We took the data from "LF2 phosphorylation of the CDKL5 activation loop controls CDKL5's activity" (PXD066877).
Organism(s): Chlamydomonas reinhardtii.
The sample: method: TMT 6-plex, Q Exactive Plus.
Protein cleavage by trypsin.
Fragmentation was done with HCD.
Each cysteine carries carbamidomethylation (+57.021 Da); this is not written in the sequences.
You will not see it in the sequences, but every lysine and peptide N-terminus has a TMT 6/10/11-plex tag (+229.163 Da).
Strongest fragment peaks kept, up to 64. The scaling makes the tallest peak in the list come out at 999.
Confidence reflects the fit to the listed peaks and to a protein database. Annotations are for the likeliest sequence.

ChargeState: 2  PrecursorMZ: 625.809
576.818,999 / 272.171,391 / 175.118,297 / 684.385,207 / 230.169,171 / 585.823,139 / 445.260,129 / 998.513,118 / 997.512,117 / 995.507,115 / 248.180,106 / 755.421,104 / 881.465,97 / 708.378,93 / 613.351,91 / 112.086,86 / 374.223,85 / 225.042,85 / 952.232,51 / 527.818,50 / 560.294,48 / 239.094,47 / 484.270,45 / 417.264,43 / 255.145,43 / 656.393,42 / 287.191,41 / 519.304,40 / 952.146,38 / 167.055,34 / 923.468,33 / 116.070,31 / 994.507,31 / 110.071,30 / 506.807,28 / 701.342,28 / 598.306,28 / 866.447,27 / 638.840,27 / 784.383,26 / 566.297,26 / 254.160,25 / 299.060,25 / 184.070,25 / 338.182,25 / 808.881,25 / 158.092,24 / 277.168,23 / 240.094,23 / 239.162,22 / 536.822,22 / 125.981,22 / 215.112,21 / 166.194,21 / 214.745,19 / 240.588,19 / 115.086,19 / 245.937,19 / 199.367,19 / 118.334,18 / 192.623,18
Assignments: 175.12 is y1 +R; 272.17 is y2 +P; 287.19 is b1 +G; 374.22 is b2 +S; 445.26 is b3 +A; 613.35 is b5 +PA; 684.39 is b6 +A; 755.42 is b7 +A; 158.09 is y1-NH3; 254.16 is y2-H2O; 255.15 is y2-NH3; 708.38 is y8-H3PO4; 866.45 is y10-H3PO4; 881.47 is b9-H3PO4; 417.26 is a3; 656.39 is a6; 576.82 is parent-H3PO4++; 112.09 is imm R-NH3; 230.17 is whole tag
Likeliest peptide: GSAPAAAGS(ph)PR
Confidence in the match: 99%
Mods: phosphorylation on S9
Calculated mass: 1249.6019 Da
Matched intensity: 64%
Protein: Uncharacterized protein (CHLRE_06g258363v5, A0A2K3DMI6)
Observed mass: 1249.603 Da